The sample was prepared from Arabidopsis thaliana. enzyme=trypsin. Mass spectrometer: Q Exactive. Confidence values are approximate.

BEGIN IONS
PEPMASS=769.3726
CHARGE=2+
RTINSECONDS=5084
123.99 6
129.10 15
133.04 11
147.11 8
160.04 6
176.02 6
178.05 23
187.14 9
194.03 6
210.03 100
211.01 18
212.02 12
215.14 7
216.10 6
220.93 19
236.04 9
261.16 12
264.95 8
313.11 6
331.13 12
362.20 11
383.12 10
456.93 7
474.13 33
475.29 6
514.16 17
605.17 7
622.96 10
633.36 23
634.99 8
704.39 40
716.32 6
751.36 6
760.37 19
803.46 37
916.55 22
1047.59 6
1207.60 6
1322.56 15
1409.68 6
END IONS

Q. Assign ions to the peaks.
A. 147.11 = y1; 261.16 = y2; 362.20 = y3; 475.29 = y4; 633.36 = y6; 704.39 = y7; 803.46 = y8; 916.55 = y9; 1047.59 = y10; 1409.68 = y13; 216.10 = b2; 331.13 = b3; 129.10 = y1-H2O; 313.11 = b3-H2O; 474.13 = b4-NH3; 605.17 = b5-NH3; 760.37 = precursor-H2O++; 187.14 = TL-CO internal; 215.14 = TL internal; 133.04 = imm(C(cam))

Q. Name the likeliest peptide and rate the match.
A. QSDC(+57.02)MIVAGTLTNK
Match confidence: 99%
Also possible: none close

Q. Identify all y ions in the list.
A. y1, y2, y3, y4, y6, y7, y8, y9, y10 and y13.

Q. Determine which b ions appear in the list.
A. b2 and b3.